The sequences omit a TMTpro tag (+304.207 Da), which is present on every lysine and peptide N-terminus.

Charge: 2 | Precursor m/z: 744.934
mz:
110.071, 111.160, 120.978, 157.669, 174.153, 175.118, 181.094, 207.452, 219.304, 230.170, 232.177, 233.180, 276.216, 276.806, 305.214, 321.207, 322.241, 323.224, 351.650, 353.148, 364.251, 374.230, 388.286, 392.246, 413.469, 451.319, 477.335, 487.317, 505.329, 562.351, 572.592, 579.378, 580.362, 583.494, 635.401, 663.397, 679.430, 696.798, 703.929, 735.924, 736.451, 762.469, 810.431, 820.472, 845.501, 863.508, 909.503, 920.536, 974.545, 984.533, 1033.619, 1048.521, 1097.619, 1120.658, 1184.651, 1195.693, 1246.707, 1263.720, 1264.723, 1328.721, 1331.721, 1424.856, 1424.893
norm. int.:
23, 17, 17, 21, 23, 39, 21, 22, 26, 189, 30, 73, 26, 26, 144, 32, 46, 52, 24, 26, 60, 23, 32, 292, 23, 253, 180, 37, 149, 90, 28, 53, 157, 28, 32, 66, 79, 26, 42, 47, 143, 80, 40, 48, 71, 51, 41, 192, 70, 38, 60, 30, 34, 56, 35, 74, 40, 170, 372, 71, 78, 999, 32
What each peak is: {"451.319": "y_1 +K", "580.362": "y_2 +E", "679.430": "y_3 +V", "984.533": "y_6 +GTM[Oxidation]", "1097.619": "y_7 +I", "392.246": "b_1 +S", "505.329": "b_2 +I", "562.351": "b_3 +G", "663.397": "b_4 +T", "810.431": "b_5 +M[Oxidation]", "909.503": "b_6 +V", "762.469": "y_4-64", "863.508": "y_5-64", "920.536": "y_6-64", "1033.619": "y_7-64", "487.317": "b_2-18", "845.501": "b_6-64", "974.545": "b_7-64", "364.251": "a_1", "477.335": "a_2", "635.401": "a_4", "735.924": "prec-18(2+)", "305.214": "whole tag"}
Sequence: SIGTM[Oxidation]VEK
Chance of being right: 99%
Mods: oxidation on M5; Formula: C52[13C]14H115N11[15N]4O20S; Monoisotopic mass: 1487.8515 Da; Matched intensity: 42%; Bonds covered: 7 of 7; Protein match: Mitochondrial intermediate peptidase (Mipep, A6H611); Residues: 142-149; Neutral mass: 1487.853 Da; Stretches of unproven order: none

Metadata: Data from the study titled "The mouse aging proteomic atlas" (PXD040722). Biological source: Mus musculus. Recorded for this sample: strain: C57BL/6J; genotype: wild type; mixed in run: ages 6, 15, 24 and 30 months. Cleaved with trypsin. The peptides were measured on Orbitrap Fusion Lumos.